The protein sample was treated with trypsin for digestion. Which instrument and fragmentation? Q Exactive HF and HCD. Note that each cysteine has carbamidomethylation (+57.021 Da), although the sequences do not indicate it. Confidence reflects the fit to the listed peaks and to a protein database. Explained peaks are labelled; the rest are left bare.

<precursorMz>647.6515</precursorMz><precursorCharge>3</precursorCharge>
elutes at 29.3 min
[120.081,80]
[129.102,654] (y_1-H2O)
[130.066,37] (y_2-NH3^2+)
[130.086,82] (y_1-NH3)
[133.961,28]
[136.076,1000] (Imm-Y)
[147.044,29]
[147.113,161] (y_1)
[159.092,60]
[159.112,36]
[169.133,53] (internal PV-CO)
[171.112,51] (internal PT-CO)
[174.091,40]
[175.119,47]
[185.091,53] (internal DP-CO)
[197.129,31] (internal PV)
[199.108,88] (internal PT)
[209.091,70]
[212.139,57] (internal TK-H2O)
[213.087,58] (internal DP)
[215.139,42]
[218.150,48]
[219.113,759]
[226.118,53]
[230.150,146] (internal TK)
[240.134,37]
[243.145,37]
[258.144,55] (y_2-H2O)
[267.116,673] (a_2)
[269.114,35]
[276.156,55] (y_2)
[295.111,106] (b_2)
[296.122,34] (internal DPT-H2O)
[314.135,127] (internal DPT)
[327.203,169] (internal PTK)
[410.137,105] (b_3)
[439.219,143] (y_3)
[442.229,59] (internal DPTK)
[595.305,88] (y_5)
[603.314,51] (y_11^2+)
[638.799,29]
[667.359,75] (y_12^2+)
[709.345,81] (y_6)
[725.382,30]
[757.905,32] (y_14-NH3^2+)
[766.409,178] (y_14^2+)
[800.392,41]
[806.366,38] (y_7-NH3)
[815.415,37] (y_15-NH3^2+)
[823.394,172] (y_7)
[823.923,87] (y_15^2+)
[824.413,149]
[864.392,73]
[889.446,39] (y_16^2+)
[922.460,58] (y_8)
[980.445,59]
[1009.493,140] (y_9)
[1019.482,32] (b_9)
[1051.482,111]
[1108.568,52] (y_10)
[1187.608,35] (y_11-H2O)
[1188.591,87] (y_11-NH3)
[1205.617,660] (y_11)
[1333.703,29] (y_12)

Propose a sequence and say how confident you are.
YMDPTKPVSVNNGVYEK 99%

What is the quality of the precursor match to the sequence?
The expected m/z is 647.6523, making the error -1.2 ppm.